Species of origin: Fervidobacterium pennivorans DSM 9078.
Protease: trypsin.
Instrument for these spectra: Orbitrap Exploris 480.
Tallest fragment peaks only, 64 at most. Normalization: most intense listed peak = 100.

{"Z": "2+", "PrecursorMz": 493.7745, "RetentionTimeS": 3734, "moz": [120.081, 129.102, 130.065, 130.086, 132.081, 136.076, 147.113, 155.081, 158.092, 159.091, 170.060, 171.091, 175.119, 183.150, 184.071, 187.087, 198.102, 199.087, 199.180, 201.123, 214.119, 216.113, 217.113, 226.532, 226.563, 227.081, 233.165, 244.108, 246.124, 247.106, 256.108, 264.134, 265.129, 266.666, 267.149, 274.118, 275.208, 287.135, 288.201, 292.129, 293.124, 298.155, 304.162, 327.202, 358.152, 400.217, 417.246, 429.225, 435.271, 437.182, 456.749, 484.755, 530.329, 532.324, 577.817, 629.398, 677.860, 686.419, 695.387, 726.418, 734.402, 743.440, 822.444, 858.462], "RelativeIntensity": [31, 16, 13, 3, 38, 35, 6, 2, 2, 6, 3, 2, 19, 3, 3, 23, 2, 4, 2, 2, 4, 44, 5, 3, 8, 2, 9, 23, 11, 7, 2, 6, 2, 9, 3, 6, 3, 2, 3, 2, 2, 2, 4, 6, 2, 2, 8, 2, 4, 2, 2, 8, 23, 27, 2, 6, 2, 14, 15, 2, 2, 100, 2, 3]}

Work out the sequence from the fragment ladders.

In neutral form, the 2+ precursor at m/z 493.7745 has a mass of 985.534 Da.

Series: y; read from: C-terminus; start: water plus a proton (19.018):
y1 175.119: +156.101 = R
y2 304.162: +129.043 = E
y3 417.246: +113.084 = L/I
y4 530.329: +113.083 = L/I
y5 629.398: +99.069 = V
y6 686.419: +57.021 = G
y7 743.440: +57.021 = G
Mass difference, last y ion to MH+: 243.10 = a gap that may be D + Q, or E + N, or G + W (this step gives no order)

b ladder, read from the N-terminal end, beginning with a proton (1.007):
b2 244.108: +243.101 = a gap that may be D + Q, or E + N, or G + W (this step gives no order)
b? 358.152: +114.044 = tentatively N, or G + G

Sequence with mass gaps: (243.101 Da)GGVLLER. Leu and Ile weigh the same, so both are written L.

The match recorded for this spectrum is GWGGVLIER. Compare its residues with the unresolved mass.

243.101: GW, 243.101 by calculation
Its calculated mass is 985.535 Da, and the precursor gives 985.534.

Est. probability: 99%
Explained peaks:
| m/z | ion |
|---|---|
| 175.119 | y1 |
| 304.162 | y2 |
| 417.246 | y3 |
| 530.329 | y4 |
| 629.398 | y5 |
| 686.419 | y6 |
| 743.440 | y7 |
| 244.108 | b2 |
| 358.152 | b4 |
| 158.092 | y1-17 |
| 287.135 | y2-17 |
| 400.217 | y3-17 |
| 726.418 | y7-17 |
| 456.749 | y8-17^2 |
| 216.113 | a2 |
| 214.119 | GGV internal |
| 327.202 | GGVL internal |
| 159.091 | Imm-W |